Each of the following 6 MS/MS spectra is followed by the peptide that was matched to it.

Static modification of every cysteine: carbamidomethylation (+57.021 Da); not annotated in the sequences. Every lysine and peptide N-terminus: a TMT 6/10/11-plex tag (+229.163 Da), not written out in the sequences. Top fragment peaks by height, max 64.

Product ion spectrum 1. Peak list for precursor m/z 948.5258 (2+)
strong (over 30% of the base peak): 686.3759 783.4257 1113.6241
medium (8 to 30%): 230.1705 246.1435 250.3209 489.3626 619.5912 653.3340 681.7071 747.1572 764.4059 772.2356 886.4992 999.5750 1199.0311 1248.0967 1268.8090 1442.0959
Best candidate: YHGVSLLNPPETLNL
Match confidence: 90%
Other candidates: none close
Precursor error: +0.8 ppm | Bonds covered: 5 of 14 | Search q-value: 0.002
Fragment annotation:
246.1435: y2
783.4257: y7
686.3759: b4
886.4992: b6
999.5750: b7
1113.6241: b8
230.1705: cleaved tag

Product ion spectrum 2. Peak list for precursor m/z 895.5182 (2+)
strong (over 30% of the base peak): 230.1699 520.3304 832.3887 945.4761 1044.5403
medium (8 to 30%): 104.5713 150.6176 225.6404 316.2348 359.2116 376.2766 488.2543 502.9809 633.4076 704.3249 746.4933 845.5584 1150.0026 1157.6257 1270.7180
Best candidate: EESEQIVLIGSK
Match confidence: 99%
Other candidates: none close
Precursor error: -1.1 ppm | Bonds covered: 9 of 11 | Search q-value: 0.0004
Fragment annotation:
376.2766: y1
520.3304: y3
633.4076: y4
746.4933: y5
845.5584: y6
359.2116: b1
488.2543: b2
704.3249: b4
832.3887: b5
945.4761: b6
1044.5403: b7
1157.6257: b8
1270.7180: b9
230.1699: cleaved tag

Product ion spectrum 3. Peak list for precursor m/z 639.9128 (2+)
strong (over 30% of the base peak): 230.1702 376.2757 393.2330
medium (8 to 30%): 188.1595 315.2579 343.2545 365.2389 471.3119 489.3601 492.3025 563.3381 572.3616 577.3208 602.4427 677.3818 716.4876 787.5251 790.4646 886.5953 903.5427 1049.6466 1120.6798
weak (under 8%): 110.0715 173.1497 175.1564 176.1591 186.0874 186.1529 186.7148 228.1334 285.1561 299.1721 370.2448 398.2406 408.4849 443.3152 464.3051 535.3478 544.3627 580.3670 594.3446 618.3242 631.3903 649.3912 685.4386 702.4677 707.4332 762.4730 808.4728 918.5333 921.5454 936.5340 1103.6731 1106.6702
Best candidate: YLGNLIK
Match confidence: 85%
Other candidates: none close
Precursor error: -0.2 ppm | Bonds covered: 5 of 6 | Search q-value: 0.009
Fragment annotation:
376.2757: y1
489.3601: y2
602.4427: y3
716.4876: y4
886.5953: y6
393.2330: b1
563.3381: b3
677.3818: b4
790.4646: b5
903.5427: b6
365.2389: a1
535.3478: a3
649.3912: a4
762.4730: a5
228.1334: int(NL)
285.1561: int(LGN)
398.2406: int(LGNL)
230.1702: cleaved tag

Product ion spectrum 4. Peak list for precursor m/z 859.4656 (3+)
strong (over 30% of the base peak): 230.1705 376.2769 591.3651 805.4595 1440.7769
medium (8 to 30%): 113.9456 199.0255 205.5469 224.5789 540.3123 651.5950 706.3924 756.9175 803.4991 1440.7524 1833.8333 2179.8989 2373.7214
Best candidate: KTDFEVFDALM[Oxidation]VDSQK
Match confidence: 90%
Other candidates: none close
Precursor error: -2.4 ppm | Bonds covered: 7 of 15 | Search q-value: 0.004
Fragment annotation:
376.2769: y1
591.3651: y3
706.3924: y4
805.4595: y5
803.4991: b3
540.3123: b5++
1440.7769: b8
230.1705: cleaved tag

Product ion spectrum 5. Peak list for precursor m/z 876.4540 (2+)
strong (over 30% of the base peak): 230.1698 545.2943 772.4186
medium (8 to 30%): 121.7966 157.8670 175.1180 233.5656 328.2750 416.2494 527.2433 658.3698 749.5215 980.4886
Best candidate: WEINPSELTFMR
Match confidence: 90%
Other candidates: none close
Precursor error: +1.1 ppm | Bonds covered: 5 of 11 | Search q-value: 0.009
Fragment annotation:
175.1180: y1
980.4886: y8
416.2494: b1
545.2943: b2
658.3698: b3
772.4186: b4
230.1698: cleaved tag

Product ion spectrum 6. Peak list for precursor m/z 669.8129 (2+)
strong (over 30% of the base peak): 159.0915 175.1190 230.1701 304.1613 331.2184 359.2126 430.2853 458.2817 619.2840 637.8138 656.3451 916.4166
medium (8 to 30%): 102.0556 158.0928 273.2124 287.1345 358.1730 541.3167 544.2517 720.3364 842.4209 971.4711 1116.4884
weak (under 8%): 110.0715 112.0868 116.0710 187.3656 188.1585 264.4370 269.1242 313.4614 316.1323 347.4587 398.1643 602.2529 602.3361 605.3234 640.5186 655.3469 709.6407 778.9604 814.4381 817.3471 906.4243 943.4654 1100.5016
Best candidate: EVM[Oxidation]DWEER
Match confidence: 99%
Other candidates: none close
Precursor error: -0.9 ppm | Bonds covered: 6 of 7 | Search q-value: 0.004
Fragment annotation:
175.1190: y1
304.1613: y2
619.2840: y4
359.2126: b1
458.2817: b2
906.4243: b5
158.0928: y1-NH3
287.1345: y2-NH3
602.2529: y4-NH3
817.3471: y6-CH4SO
916.4166: y7-CH4SO
541.3167: b3-CH4SO
656.3451: b4-CH4SO
842.4209: b5-CH4SO
971.4711: b6-CH4SO
331.2184: a1
430.2853: a2
637.8138: precursor-CH4SO++
102.0556: immonium E
112.0868: immonium R-NH3
159.0915: immonium W
230.1701: cleaved tag

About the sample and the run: The sample originates from Homo sapiens. The peptides come from proteins digested with trypsin.